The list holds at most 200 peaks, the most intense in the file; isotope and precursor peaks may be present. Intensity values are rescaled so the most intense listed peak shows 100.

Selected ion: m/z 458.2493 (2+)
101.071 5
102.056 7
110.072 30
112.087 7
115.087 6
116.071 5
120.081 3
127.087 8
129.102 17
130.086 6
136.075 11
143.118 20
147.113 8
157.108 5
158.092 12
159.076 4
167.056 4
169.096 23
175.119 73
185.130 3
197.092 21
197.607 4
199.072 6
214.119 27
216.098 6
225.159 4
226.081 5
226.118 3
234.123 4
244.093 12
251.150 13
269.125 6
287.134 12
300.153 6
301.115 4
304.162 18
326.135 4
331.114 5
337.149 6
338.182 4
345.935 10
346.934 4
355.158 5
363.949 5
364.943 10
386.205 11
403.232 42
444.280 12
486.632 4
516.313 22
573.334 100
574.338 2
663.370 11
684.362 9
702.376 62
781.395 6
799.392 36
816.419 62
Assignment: VNEGLVER
Estimated probability: 99%
Molecular formula: C38H66N12O14; Calculated mass: 914.4821 Da; Intensity explained: 67%; Backbone bonds with an ion: 7 of 7; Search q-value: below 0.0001; Measured neutral mass: 914.484 Da; Stretches of unproven order: none
Fragment matches:
* 102.06 = imm E
* 112.09 = imm R-NH3
* 157.11 = y1-H2O
* 158.09 = y1-NH3
* 175.12 = y1
* 197.09 = b2-NH3
* 214.12 = b2
* 216.10 = int NE-CO
* 226.08 = int NE-H2O
* 244.09 = int NE
* 287.13 = y2-NH3
* 300.15 = int EGL
* 301.12 = int NEG
* 304.16 = y2
* 326.14 = b3-NH3
* 386.21 = y3-NH3
* 403.23 = y3
* 516.31 = y4
* 573.33 = y5
* 574.34 = y5+i
* 684.36 = y6-H2O
* 702.38 = y6
* 799.39 = y7-NH3
* 816.42 = y7

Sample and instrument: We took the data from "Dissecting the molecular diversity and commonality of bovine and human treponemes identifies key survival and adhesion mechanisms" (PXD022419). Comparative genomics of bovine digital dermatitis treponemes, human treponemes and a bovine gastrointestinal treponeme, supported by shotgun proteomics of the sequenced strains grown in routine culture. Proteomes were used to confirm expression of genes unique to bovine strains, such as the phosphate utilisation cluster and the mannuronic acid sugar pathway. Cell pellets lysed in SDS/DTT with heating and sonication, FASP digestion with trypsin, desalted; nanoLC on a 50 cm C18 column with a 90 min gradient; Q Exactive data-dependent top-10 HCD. Sample details: material: cell pellet. enzyme=trypsin. For these measurements the instrument was Q Exactive.